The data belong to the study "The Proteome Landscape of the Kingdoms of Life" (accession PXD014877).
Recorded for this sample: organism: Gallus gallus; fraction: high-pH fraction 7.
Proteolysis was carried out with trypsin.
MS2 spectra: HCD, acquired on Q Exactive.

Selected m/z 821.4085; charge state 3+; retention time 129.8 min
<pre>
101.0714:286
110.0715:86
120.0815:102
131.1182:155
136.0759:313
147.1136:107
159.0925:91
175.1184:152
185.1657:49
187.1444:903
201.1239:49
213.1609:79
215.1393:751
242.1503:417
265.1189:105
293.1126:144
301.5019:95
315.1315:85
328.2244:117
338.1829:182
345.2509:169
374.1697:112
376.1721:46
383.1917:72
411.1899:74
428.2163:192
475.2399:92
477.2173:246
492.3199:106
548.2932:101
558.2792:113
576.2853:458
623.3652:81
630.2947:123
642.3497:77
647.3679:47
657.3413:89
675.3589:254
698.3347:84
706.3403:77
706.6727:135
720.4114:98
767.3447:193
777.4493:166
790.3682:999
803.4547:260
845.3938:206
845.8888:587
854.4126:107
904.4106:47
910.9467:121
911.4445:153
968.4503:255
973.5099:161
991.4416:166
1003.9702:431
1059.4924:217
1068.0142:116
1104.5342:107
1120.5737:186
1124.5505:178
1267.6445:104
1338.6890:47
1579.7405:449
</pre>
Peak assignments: y1 +R = 175.1184 | y2 +Y = 338.1829 | y4 +YE = 630.2947 | y5 +H = 767.3447 | y6 +H = 904.4106 | y7 +S = 991.4416 | y8 +L = 1104.5342 | y11++ +SGF = 698.3347 | y13 +PS = 1579.7405 | y13++ = 790.3682 | y14++ +Q = 854.4126 | y15++ +I = 910.9467 | y16++ +D = 968.4503 | y17++ +A = 1003.9702 | y18++ +Q = 1068.0142 | y19++ +L = 1124.5505 | b2 +TI = 215.1393 | b3 +L = 328.2244 | b6 +QAD = 642.3497 | y14-H2O++ = 845.3938 | y14-NH3++ = 845.8888 | y18-NH3++ = 1059.4924 | a2 = 187.1444 | int(LS) = 201.1239 | int(LQ) = 242.1503 | int(YE-CO) = 265.1189 | int(YE) = 293.1126 | int(QAD) = 315.1315 | int(LQAD) = 428.2163 | int(LSHH) = 475.2399 | imm(Q) = 101.0714 | imm(H) = 110.0715 | imm(F) = 120.0815 | imm(Y) = 136.0759 | y15++ M+1 = 911.4445
Likeliest peptide: TILQADIQPSSGFLSHHYEYR
How sure: secure, 99%
Theoretical neutral mass: 2461.2026 Da
Precursor error: +0.4 ppm
Share of listed intensity explained: 69%
Bonds covered: 15 of 20
Source protein: tRNA pseudouridine synthase (PUSL1, A0A8V0Z5L6)
Position in protein: 190-210
Looks chimeric with: SSQAFFSQLQDQVR, charge 2, m/z 820.91; its peaks: b4 = 374.1697 | y8 = 973.5099 | y9 = 1120.5737 | y10 = 1267.6445 | y11 = 1338.6890